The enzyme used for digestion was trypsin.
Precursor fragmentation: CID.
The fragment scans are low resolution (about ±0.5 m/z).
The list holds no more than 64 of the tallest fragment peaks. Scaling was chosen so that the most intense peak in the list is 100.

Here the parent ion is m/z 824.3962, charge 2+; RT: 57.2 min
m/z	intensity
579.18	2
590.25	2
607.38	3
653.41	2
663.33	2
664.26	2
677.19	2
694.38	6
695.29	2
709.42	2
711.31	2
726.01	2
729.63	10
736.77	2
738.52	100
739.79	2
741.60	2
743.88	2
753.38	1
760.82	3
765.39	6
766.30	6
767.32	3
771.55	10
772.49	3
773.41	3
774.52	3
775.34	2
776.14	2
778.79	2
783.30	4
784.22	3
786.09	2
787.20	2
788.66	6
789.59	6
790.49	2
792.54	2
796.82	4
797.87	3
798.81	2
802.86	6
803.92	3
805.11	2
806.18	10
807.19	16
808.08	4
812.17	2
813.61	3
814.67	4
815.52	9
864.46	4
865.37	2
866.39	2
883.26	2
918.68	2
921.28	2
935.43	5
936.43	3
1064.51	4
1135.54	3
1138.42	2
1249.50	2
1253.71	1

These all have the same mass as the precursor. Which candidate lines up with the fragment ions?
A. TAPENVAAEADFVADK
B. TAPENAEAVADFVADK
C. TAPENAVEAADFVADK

Candidate B.

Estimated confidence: 99%
Assignments:
y_5 579.18
y_6 694.38
y_14-H2O++ 729.63
y_14++ 738.52
y_7 765.39
b_8-H2O 766.30
parent-H2O++ 815.52
y_8 864.46
y_9 935.43
y_10 1064.51
y_11 1135.54